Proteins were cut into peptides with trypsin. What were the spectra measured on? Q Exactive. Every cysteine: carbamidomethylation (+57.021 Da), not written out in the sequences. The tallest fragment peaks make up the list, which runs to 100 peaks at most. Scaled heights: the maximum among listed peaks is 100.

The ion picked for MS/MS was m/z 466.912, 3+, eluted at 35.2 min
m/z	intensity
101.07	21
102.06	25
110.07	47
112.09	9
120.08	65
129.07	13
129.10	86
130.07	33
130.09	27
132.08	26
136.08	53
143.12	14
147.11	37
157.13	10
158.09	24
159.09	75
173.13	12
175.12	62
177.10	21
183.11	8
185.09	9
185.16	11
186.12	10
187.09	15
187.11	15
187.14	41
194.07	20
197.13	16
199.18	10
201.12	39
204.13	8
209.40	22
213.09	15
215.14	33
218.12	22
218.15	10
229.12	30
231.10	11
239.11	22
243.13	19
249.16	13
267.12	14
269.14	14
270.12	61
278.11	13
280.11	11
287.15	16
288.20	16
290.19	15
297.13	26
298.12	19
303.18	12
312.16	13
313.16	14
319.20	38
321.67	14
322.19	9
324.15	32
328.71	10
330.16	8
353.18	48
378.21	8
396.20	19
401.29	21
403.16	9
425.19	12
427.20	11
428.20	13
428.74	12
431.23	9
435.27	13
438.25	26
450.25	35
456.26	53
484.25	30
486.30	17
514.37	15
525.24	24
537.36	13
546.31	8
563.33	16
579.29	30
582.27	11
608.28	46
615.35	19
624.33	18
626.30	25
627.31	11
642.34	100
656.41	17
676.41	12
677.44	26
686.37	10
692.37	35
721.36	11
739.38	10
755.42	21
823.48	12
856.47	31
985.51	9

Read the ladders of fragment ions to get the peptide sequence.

The 3+ precursor ion, m/z 466.912, has neutral mass 1397.714 Da.

y ions: C-terminus first, starting mass water plus a proton (19.018):
y1 147.11: +128.09 = K
y2 218.15: +71.04 = A
y3 319.20: +101.05 = T
y4 456.26: +137.06 = H
y5 642.34: +186.08 = W
y6 755.42: +113.08 = L/I
y7 856.47: +101.05 = T
y8 985.51: +129.04 = E
From the final y ion to the full peptide (MH+): 413.21 = a gap (residues unknown)

The steps fix [gap 413.21]ETLWHTAK, where a mass stands for residues that they leave open. L stands for leucine or isoleucine, which have the same mass.

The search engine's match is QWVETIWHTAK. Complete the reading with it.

413.21 Da is QWV, whose residues add up to 413.206.
Total: 1397.709 Da calculated, 1397.714 Da from the precursor.

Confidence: 99%
Annotation: 147.11 = y1, 218.15 = y2, 319.20 = y3, 456.26 = y4, 642.34 = y5, 321.67 = y5++, 755.42 = y6, 378.21 = y6++, 856.47 = y7, 428.74 = y7++, 985.51 = y8, 129.10 = y1-H2O, 130.09 = y1-NH3, 201.12 = y2-NH3, 438.25 = y4-H2O, 624.33 = y5-H2O, 313.16 = y5-NH3++, 484.25 = y8-H2O++, 297.13 = b2-H2O, 298.12 = b2-NH3, 396.20 = b3-H2O, 525.24 = b4-H2O, 626.30 = b5-H2O, 739.38 = b6-H2O, 101.07 = a1, 287.15 = a2, 425.19 = WHT internal, 102.06 = imm. E, 110.07 = imm. H, 159.09 = imm. W